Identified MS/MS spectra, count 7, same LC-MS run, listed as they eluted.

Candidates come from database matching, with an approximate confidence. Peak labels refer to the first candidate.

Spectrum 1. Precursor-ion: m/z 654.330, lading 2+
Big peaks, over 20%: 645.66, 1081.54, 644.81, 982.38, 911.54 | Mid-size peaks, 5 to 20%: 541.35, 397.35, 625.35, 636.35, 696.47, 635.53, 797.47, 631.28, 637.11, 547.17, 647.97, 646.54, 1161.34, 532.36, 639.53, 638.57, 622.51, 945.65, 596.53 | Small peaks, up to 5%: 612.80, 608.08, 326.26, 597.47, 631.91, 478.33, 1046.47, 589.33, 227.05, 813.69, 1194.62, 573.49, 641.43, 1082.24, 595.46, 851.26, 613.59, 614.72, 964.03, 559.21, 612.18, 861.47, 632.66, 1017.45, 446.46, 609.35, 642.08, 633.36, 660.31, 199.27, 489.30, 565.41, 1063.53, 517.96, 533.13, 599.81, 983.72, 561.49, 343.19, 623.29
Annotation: 478.33: y4, 625.35: y5, 696.47: y6, 797.47: y7, 911.54: y8, 982.38: y9, 1081.54: y10, 541.35: y10 2+, 1194.62: y11, 326.26: b3, 397.35: b4, 945.65: b9, 1063.53: y10-H2O, 595.46: b6-NH3, 199.27: a2, 645.66: prec-H2O 2+
Leading candidate: ILVANTAM[Oxidation]DTDK
Reliability: 0.99
Competing matches: none in contention
Elemental formula: C54H94N14O21S; Monoisotopic mass: 1306.6439 Da; Neutral mass: 1306.645 Da

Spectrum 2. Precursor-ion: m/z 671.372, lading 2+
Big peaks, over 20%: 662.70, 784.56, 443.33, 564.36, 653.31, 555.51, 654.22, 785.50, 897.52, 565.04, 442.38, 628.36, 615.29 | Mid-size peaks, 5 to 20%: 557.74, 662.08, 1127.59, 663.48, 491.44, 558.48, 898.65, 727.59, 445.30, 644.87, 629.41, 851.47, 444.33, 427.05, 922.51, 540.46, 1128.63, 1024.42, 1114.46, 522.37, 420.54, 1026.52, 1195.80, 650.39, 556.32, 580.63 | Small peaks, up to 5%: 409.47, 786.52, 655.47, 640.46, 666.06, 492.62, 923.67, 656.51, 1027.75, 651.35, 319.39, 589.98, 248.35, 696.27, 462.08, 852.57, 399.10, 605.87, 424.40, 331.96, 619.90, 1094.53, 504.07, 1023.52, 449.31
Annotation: 248.35: y2, 319.39: y3, 491.44: y5, 628.36: y6, 727.59: y7, 784.56: y8, 897.52: y9, 449.31: y9 2+, 1026.52: y10, 1127.59: y11, 564.36: y11 2+, 445.30: b4, 558.48: b5, 615.29: b6, 851.47: b8, 922.51: b9, 1023.52: b10, 1094.53: b11, 1195.80: b12, 555.51: y11-H2O 2+, 540.46: b5-H2O, 662.70: prec-H2O 2+, 492.62: y5 iso1, 629.41: y6 iso1, 785.50: y8 iso1, 852.57: b8 iso1, 898.65: y9 iso1, 923.67: b9 iso1, 1128.63: y11 iso1
Leading candidate: ITTEIGVHATATK
Reliability: 0.99
Competing matches: none in contention
Elemental formula: C58H100N16O20; Monoisotopic mass: 1340.7300 Da; Neutral mass: 1340.729 Da

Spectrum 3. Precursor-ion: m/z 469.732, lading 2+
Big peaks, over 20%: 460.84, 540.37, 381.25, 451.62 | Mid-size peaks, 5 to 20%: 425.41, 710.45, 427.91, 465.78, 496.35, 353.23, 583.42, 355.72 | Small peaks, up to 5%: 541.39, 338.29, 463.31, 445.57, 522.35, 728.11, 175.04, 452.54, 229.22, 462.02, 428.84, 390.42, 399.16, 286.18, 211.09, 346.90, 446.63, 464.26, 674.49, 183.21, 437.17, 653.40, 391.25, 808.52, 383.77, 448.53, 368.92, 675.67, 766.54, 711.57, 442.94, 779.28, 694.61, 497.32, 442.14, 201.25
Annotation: 338.29: y2, 425.41: y3, 540.37: y4, 710.45: y6, 355.72: y6 2+, 229.22: b2, 522.35: y4-H2O, 381.25: b4-H2O, 496.35: b5-H2O, 583.42: b6-H2O, 460.84: prec-H2O 2+, 497.32: b5-H2O iso1, 541.39: y4 iso1, 711.57: y6 iso1
Leading candidate: EVGLDSYR
Reliability: 0.99
Competing matches: none in contention
Elemental formula: C40H63N11O15; Monoisotopic mass: 937.4505 Da; Neutral mass: 937.449 Da

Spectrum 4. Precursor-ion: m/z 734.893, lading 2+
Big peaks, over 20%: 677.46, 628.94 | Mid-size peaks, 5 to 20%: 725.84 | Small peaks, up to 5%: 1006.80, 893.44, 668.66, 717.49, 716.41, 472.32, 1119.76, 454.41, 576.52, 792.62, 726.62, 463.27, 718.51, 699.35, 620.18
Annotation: 893.44: y8, 1006.80: y9, 1119.76: y10, 628.94: y11 2+, 576.52: b5, 677.46: b6, 668.66: y12-H2O 2+
Leading candidate: DPHLITPNALSYK
Reliability: 0.90
Competing matches: none in contention
Elemental formula: C67H105N17O20; Monoisotopic mass: 1467.7722 Da; Neutral mass: 1467.771 Da

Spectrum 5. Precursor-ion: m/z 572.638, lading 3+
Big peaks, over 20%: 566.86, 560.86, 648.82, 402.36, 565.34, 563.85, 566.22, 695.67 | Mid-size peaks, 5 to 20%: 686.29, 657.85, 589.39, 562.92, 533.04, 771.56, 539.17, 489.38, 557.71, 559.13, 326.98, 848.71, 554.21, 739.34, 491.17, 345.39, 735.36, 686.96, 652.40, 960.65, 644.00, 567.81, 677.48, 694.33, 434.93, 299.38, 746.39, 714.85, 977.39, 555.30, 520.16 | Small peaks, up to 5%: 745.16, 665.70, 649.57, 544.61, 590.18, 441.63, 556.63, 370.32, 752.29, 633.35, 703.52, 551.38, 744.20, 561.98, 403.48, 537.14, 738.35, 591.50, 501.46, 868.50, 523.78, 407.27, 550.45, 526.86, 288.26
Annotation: 288.26: y2, 402.36: y4, 565.34: y5, 652.40: y6, 739.34: y7, 370.32: y7 2+, 868.50: y8, 589.39: y11 2+, 695.67: y13 2+, 539.17: b4, 735.36: b6, 848.71: b7, 977.39: b8, 489.38: b8 2+, 533.04: b9 2+, 657.85: b11 2+, 771.56: b14 2+, 648.82: b11-H2O 2+, 326.98: b2 or y6 2+, 686.29: b12 2+ or y13-H2O 2+, 566.86: prec-H2O 3+, 403.48: y4 iso1
Leading candidate: YYVLPVIESSYGGIR
Reliability: 0.99
Competing matches: none in contention
Elemental formula: C81H122N18O23; Monoisotopic mass: 1714.8930 Da; Neutral mass: 1714.892 Da

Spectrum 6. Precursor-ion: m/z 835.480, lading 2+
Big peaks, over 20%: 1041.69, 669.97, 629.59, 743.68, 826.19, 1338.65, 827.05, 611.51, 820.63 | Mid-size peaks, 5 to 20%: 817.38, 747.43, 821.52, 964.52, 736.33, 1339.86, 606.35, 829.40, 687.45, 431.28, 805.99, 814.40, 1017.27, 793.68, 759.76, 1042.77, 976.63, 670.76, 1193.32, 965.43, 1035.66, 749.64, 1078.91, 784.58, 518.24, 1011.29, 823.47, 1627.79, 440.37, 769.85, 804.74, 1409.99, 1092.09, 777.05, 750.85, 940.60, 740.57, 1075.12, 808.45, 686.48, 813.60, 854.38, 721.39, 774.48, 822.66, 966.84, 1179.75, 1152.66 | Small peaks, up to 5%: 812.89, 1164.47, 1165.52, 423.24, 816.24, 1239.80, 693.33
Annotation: 431.28: y4, 518.24: y5, 829.40: y8, 1041.69: y10, 1338.65: y13, 669.97: y13 2+, 743.68: y14 2+, 629.59: b6, 1152.66: b11, 1239.80: b12, 1409.99: b14, 611.51: b6-H2O, 823.47: b8-H2O, 1035.66: b10-H2O, 826.19: prec-H2O 2+, 1042.77: y10 iso1
Leading candidate: ALFPTVPDLVVSGINK
Reliability: 0.90
Competing matches: none in contention
Elemental formula: C78H128N18O22; Monoisotopic mass: 1668.9451 Da; Neutral mass: 1668.945 Da

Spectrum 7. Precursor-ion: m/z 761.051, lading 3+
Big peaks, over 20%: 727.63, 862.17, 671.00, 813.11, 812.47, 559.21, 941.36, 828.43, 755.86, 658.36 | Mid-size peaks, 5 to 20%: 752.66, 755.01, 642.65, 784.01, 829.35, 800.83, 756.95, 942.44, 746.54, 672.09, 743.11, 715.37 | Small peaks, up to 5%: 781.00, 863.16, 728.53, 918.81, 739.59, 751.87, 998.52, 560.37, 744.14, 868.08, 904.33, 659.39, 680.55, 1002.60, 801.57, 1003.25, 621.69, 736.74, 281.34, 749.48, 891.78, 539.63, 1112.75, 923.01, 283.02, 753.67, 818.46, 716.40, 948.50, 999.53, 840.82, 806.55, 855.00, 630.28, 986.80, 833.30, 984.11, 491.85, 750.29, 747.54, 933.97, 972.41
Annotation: 642.65: y11 2+, 671.00: y12 2+, 727.63: y13 2+, 784.01: y14 2+, 812.47: y15 2+, 862.17: y16 2+, 559.21: b5, 658.36: b6, 715.37: b7, 828.43: b8, 941.36: b9, 998.52: b10, 755.01: prec-H2O 3+, 560.37: b5 iso1, 659.39: b6 iso1, 716.40: b7 iso1, 829.35: b8 iso1, 942.44: b9 iso1, 999.53: b10 iso1
Leading candidate: [Gln->pyro-Glu]-QGYNIVGIIGDQWSDLLGGHR
Reliability: 0.90
Competing matches: none in contention
Elemental formula: C102H153N29O31; Monoisotopic mass: 2280.1287 Da; Neutral mass: 2280.131 Da

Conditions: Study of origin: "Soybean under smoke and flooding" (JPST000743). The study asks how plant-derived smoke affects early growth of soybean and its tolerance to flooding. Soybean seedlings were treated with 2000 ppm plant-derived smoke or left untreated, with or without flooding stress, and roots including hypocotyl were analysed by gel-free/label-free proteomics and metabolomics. Conditions of this sample: organism: Glycine max. Cleaved with trypsin. The data come from LTQ Orbitrap. Fragment m/z values are accurate only to about 0.5.